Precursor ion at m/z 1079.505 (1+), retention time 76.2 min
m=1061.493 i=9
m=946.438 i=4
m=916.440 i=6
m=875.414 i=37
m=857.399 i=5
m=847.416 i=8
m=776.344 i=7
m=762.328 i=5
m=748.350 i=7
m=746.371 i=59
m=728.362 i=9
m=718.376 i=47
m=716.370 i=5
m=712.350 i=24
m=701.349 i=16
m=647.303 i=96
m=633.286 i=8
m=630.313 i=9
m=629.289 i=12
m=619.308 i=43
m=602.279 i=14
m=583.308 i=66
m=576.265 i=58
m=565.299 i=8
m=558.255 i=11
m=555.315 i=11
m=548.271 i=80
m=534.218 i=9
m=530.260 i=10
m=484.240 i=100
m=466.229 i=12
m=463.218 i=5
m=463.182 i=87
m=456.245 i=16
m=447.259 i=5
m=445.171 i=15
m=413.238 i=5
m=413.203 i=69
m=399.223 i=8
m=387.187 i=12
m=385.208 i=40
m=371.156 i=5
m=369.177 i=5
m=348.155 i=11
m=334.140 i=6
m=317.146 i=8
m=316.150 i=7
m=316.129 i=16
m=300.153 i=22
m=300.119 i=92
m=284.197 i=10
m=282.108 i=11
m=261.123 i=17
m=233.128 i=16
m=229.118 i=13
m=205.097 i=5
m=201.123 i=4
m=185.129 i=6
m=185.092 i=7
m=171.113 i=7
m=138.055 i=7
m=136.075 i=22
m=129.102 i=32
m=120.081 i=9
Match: YPSDIAVEW
Chance of being right: 99%
Modifications: none
Molecular formula: C51H70N10O16
Monoisotopic mass: 1078.4971 Da
Bond coverage: 8 of 8
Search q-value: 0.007
Peak assignments: {"136.075": "imm. Y", "205.097": "y1", "233.128": "a2", "261.123": "b2", "282.108": "int PSD-18", "284.197": "int IAV", "300.119": "int PSD", "300.153": "int DIA", "316.129": "y2-18", "316.150": "int SDI", "334.140": "y2", "348.155": "b3", "387.187": "int SDIA", "399.223": "int DIAV", "413.203": "int PSDI", "413.238": "int IAVE", "445.171": "b4-18", "463.182": "b4", "484.240": "int PSDIA", "548.271": "a5", "558.255": "b5-18", "576.265": "b5", "583.308": "int PSDIAV", "619.308": "a6", "629.289": "b6-18", "647.303": "b6", "718.376": "a7", "728.362": "b7-18", "746.371": "b7", "847.416": "a8", "857.399": "b8-18", "875.414": "b8", "916.440": "y8", "1061.493": "parent-18"}

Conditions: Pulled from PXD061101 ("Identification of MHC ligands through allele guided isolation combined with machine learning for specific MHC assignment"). The sample comes from Homo sapiens. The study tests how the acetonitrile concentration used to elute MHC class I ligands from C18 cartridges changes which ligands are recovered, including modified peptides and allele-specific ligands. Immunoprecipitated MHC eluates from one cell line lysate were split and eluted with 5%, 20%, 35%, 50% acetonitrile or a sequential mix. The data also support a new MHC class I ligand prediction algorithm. Sample conditions: strain: LP-1; material: cell line MHC class I immunopeptides; extract: sequential acetonitrile elution (mix). Data were acquired on peptides that had not been treated with a protease. The instrument was Q Exactive, and the fragmentation method was HCD.